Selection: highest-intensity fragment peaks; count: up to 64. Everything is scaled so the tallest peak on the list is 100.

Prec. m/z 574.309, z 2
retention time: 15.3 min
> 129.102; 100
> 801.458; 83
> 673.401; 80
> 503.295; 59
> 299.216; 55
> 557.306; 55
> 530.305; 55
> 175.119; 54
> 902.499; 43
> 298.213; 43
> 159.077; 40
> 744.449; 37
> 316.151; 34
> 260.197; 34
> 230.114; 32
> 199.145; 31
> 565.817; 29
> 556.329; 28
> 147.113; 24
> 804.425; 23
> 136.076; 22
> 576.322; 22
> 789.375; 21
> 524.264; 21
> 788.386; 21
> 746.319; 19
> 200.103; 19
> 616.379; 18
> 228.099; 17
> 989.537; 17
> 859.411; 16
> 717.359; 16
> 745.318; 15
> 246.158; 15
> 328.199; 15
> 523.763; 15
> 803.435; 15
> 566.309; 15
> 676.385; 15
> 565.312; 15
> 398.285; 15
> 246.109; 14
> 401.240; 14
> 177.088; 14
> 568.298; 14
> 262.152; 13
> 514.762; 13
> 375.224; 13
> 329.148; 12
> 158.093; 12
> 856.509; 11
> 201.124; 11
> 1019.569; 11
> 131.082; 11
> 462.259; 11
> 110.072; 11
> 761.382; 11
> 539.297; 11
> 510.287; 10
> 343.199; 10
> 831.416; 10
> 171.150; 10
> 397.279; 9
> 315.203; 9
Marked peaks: {"y1 +R": 175.119, "y4 +TLN": 503.295, "y5 +I": 616.379, "y6 +G": 673.401, "y8 +GA": 801.458, "y9 +T": 902.499, "y10 +S": 989.537, "b2 +TG": 159.077, "b3 +S": 246.109, "y1-NH3": 158.093, "y6-H2O^2": 328.199, "b3-H2O": 228.099, "b4-H2O": 329.148, "a2": 131.082, "int. TGA": 230.114, "int. AGIT": 343.199}
Ranked matches:
- TGSTGAGITLNR, 99%
PTMs: none | Molecular formula: C46H82N16O18 | Calculated monoisotopic mass: 1146.5993 Da | Backbone bonds with an ion: 7 of 11 | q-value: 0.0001 | Observed mass: 1146.603 Da | Order not shown by the fragments: T1-G2, G5-A6, T9-N11

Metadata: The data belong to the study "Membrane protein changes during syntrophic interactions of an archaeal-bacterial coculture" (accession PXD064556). The study's record names Nitratidesulfovibrio vulgaris str. Hildenborough and Methanococcus maripaludis S2. Conditions of this sample: treatment: monoculture; material: whole cells; medium: CCMA medium, anaerobic, 37 °C; time: stationary phase. The proteins underwent trypsin digestion. These are HCD spectra acquired on Orbitrap Exploris 480.